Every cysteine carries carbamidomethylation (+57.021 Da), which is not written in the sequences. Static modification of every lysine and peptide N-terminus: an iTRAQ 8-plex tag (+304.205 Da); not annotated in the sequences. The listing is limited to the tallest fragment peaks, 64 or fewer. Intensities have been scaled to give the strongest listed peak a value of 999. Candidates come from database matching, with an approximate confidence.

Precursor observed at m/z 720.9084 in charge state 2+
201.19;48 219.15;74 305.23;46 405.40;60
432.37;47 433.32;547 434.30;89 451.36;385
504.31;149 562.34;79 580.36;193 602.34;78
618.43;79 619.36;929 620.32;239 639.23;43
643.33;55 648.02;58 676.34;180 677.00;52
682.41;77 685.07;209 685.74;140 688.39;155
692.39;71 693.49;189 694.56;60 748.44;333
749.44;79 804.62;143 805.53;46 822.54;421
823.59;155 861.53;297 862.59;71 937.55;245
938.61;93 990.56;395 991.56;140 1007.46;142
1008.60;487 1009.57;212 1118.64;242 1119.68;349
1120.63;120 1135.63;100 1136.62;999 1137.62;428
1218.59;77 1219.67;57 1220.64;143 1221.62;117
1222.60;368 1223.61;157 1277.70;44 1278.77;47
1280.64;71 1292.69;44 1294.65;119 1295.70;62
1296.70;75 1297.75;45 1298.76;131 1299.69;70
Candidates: {"QADEIEK": "very high, 99%"}
PTMs: only the fixed ones
Precursor mass error: -4.1 ppm
Share of listed intensity explained: 50%
Bond coverage: 6 of 6
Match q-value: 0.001
Neutral mass: 1439.802 Da
Order not shown by the fragments: none
Annotated peaks:
a1	405.40
b1	433.32
y1	451.36
b2	504.31
y2-H2O	562.34
y2	580.36
b3-NH3	602.34
b3	619.36
b3 isotope	620.32
y3	693.49
y3 isotope	694.56
b4	748.44
b4 isotope	749.44
y4	822.54
y4 isotope	823.59
b5	861.53
b5 isotope	862.59
y5	937.55
y5 isotope	938.61
b6	990.56
y6	1008.60
y6 isotope	1009.57

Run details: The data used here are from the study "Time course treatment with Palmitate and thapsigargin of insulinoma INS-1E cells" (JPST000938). The sample is from Rattus rattus. Recorded for this sample: material: INS-1E insulinoma cells; strain: INS-1E. Protease: trypsin. Spectra from LTQ Orbitrap Velos, fragmentation method CID. Fragments were measured at unit resolution, so match them within 0.5 m/z.